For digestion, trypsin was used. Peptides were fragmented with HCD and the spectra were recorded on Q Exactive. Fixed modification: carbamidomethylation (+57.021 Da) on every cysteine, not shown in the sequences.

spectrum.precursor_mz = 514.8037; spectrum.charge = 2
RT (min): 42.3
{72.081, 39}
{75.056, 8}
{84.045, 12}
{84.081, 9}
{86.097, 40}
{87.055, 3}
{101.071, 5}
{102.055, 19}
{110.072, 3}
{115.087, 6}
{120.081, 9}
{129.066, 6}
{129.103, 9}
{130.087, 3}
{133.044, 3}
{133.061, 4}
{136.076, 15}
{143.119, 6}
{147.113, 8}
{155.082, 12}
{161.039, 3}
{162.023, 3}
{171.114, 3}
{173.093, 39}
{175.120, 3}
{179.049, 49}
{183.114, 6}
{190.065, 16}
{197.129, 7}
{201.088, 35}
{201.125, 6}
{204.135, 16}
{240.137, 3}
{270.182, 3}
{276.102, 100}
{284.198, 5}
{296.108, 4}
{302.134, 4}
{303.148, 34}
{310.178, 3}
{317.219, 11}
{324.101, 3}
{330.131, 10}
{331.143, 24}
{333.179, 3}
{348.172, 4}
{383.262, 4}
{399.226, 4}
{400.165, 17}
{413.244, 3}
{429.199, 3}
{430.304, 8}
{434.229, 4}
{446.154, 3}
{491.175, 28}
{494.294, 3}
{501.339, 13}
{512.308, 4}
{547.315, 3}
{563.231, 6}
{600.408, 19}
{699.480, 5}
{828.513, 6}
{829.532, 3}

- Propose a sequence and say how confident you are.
  AEEVVALLGK [99%]

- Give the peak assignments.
  - Imm-V, 72.081
- Imm-E-H2O, 84.045
- Imm-K-NH3, 84.081
- Imm-L/I, 86.097
- Imm-E, 102.055
- y1-H2O, 129.103
- y1-NH3, 130.087
- y1, 147.113
- a2, 173.093
- b2, 201.088
- y2, 204.135
- internal VVA, 270.182
- internal VAL, 284.198
- a3, 302.134
- y3, 317.219
- b3, 330.131
- internal EVVA, 399.226
- b4, 429.199
- y4, 430.304
- y5, 501.339
- y6, 600.408
- y7, 699.480